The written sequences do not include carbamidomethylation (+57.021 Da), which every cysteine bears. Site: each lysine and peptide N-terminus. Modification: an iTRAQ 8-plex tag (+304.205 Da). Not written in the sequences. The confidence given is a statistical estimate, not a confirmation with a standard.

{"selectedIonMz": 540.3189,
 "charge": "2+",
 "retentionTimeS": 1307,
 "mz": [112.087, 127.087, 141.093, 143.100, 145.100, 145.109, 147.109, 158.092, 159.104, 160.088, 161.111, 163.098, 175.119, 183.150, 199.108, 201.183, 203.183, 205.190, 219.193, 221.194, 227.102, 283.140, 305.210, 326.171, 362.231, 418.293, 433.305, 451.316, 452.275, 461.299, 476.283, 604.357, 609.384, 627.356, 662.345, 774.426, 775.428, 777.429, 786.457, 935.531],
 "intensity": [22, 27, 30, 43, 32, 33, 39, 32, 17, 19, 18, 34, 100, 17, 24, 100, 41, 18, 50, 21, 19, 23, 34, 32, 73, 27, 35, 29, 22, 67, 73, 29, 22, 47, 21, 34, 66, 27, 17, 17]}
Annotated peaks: 175.119 (y1 +R) | 476.283 (y4 +LST) | 662.345 (y6 +AD) | 418.293 (b1 +I) | 604.357 (b3 +AD) | 158.092 (y1-NH3) | 786.457 (b5-H2O) | 112.087 (immonium R-NH3) | 305.210 (cleaved tag)
Hits:
1) IADLSTR | likely
Neutral mass: 1078.623 Da

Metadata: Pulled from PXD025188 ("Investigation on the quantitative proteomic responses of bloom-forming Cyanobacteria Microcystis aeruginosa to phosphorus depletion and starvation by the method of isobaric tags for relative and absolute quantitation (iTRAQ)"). Sample from Microcystis aeruginosa. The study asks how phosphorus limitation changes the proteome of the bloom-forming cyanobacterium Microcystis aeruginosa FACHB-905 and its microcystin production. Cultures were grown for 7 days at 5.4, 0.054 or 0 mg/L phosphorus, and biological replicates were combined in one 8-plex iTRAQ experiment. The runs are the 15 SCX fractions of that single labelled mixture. Enzyme: trypsin. Setup: Q Exactive HF, HCD.